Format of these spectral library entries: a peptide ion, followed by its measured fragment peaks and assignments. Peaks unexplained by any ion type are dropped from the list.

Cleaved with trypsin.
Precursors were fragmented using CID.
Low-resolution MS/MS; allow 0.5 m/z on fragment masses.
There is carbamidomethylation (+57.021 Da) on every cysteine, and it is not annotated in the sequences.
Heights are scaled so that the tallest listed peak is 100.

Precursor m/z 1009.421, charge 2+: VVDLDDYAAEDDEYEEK
812.26	29	y6
820.38	19	b7
891.32	30	b8
910.32	24	y7-NH3 or y15^2+
927.41	79	y7
962.48	28	b9
1038.36	16	y8-H2O
1056.38	61	y8
1057.35	19	y8 isotope
1091.49	22	b10
1127.44	100	y9
1128.40	29	y9 isotope
1198.40	57	y10
1199.51	24	y10 isotope
1361.47	24	y11
1476.49	17	y12
1591.74	13	y13
1742.69	15	b15
Est. probability: 0.99